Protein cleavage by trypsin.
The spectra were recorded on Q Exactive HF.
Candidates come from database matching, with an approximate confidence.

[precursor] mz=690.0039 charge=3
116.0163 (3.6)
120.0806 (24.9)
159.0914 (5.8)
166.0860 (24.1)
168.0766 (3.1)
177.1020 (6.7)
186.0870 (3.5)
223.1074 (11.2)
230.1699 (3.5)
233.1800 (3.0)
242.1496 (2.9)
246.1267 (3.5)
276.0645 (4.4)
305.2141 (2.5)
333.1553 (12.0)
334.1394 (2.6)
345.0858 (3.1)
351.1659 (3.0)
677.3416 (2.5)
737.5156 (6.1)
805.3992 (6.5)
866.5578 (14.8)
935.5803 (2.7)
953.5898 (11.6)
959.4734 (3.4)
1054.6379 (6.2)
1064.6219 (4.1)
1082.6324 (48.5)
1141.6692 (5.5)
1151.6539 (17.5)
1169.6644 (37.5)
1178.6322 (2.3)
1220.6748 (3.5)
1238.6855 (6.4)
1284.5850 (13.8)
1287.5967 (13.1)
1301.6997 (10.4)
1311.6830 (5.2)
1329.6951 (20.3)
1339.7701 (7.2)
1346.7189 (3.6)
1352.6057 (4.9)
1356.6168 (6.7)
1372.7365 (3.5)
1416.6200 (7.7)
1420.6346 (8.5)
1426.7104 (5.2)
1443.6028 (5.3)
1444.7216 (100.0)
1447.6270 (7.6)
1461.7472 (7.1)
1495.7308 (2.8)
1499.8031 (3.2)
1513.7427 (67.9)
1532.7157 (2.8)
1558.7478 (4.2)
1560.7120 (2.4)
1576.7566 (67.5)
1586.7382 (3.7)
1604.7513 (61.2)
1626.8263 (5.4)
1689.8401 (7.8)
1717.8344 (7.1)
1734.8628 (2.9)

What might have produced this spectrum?
(+304.21)-K(+304.21)ESESC(+57.02)DC(+57.02)LQGF, very high, 99%

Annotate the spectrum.
b7 (1444.7216), a8 (1576.7566), b8 (1604.7513), b4 (1082.6324), b5 (1169.6644), immonium F (120.0806), y1 (166.0860), b6 (1329.6951), b5-H2O (1151.6539), b2 (866.5578), y3-H2O (333.1553), b3 (953.5898), y2 (223.1074), a6 (1301.6997), a9 (1689.8401), b9 (1717.8344), a4 (1054.6379), b1 (737.5156), a5 (1141.6692), b6-H2O (1311.6830), b7-H2O (1426.7104), int. C(+57.02)D (276.0645), b4-H2O (1064.6219), b8-H2O (1586.7382), int. QG (186.0870), y3 (351.1659), int. LQ (242.1496), b3-H2O (935.5803), y3-NH3 (334.1394), tag ion (305.2141)

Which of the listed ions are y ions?
y1, y2 and y3.

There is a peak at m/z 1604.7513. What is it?
Identity of m/z 1604.7513: b8 - the first 8 residues (KESESCDC), charge 1+.